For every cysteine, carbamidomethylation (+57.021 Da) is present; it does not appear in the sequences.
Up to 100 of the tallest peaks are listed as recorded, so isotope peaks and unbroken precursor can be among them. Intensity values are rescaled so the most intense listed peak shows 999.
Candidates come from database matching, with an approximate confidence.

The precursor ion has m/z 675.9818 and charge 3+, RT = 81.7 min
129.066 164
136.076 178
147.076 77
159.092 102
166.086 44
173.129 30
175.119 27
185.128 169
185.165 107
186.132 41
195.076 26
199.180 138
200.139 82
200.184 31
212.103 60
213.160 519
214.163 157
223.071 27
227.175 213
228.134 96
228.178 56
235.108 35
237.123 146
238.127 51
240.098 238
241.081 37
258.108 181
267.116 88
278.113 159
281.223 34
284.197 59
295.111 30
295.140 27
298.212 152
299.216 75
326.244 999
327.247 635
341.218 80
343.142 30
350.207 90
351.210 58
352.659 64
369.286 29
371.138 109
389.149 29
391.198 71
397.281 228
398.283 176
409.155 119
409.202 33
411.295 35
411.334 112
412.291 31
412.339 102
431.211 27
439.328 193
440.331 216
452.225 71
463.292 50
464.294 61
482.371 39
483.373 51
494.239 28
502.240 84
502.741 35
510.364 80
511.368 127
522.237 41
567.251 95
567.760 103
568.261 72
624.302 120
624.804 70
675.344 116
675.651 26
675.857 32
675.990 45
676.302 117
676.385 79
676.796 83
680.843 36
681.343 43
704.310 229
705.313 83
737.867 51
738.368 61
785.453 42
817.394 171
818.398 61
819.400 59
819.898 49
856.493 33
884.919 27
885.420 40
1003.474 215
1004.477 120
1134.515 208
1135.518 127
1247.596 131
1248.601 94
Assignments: y1 at 175.119 | y3 at 452.225 | y4 at 567.251 | y5 at 704.310 | y5^2 at 352.659 | y6 at 817.394 | y6^2 at 409.202 | y7 at 1003.474 | y7^2 at 502.240 | y8 at 1134.515 | y8^2 at 567.760 | y9 at 1247.596 | y9^2 at 624.302 | y10^2 at 680.843 | y11^2 at 737.867 | y13^2 at 884.919 | b2 at 258.108 | b3 at 389.149 | b2-H2O at 240.098 | b2-NH3 at 241.081 | b3-H2O at 371.138 | precursor^3 at 675.990 | internal NIL at 341.218 | internal YNI at 391.198 | internal MYN at 409.155 | internal LMW at 431.211 | internal MYNI at 522.237 | internal MWIH at 568.261 | immonium Y at 136.076 | immonium W at 159.092 | y7^2 13C at 502.741 | y9^2 13C at 624.804 | y10^2 13C at 681.343 | y5 13C at 705.313 | y11^2 13C at 738.368 | y6 13C at 818.398 | y6 13C2 at 819.400 | y13^2 13C at 885.420 | y7 13C at 1004.477 | y8 13C at 1135.518 | y9 13C at 1248.601
Sequences that fit:
- EQMYNILMWIHDNYR - 0.99
Theoretical neutral mass: 2024.9237 Da; Precursor error: -0.1 ppm; Share of listed intensity explained: 36%; Backbone bonds with an ion: 12 of 14; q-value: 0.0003; Source protein: DNA-dependent protein kinase catalytic subunit (PRKDC, P78527); Order not fixed by the main ion series: E1-Q2, N13-Y14

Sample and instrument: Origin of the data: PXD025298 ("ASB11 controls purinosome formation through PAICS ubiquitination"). Sample organism: Homo sapiens. Sample details: material: kidney cells; treatment: proteasome inhibitor MG132; dose: 1 mM; time: 16 hours; medium: SILAC DMEM with 10% dialyzed fetal bovine serum; extract: K-ε-GG ubiquitin remnant peptide enrichment; method: SILAC (heavy Arg10/Lys6 vs light), Orbitrap Elite; silac mix: ASB11 overexpression (heavy) vs empty vector (light). Cleaved with trypsin. Fragmentation: HCD.